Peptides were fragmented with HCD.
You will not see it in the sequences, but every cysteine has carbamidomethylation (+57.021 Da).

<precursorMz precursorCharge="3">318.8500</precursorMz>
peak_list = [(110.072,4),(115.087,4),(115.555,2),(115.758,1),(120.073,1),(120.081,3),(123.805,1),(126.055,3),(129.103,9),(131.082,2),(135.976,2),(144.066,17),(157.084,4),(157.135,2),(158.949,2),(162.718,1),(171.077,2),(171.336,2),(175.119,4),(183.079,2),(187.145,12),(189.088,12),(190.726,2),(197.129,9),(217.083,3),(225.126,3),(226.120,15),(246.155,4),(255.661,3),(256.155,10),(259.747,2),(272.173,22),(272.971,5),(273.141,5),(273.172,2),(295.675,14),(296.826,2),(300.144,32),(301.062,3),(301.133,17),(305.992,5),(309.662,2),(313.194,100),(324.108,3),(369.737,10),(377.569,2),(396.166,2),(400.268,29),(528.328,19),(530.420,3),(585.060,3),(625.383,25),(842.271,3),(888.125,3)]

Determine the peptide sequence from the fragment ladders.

With a charge of 3+, the precursor at m/z 318.8500 amounts to 953.528 Da as a neutral molecule.

Reading the y ions from the C-terminus, with water plus a proton (19.018) as the start:
y1 175.119: +156.101 = R
y2 272.173: +97.054 = P
y3 400.268: +128.095 = K
y4 528.328: +128.060 = Q
y5 625.383: +97.055 = P
Delta mass, final y ion to intact peptide (MH+): 329.15 = a gap that this step does not resolve

The steps fix {329.15}PQKPR, where a mass stands for residues that they leave open.

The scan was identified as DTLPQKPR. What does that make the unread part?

Gap 329.15 -> DTL (329.159)
The peptide's calculated mass is 953.529 Da.

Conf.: fairly confident, 90%
Marked peaks:
y1+	175.119
y2+	272.173
y3+	400.268
y4+	528.328
y5+	625.383
y5++	313.194
y6++	369.737
b2+	217.083
y4-NH3++	256.155
a2+	189.088
internal-PQ	226.120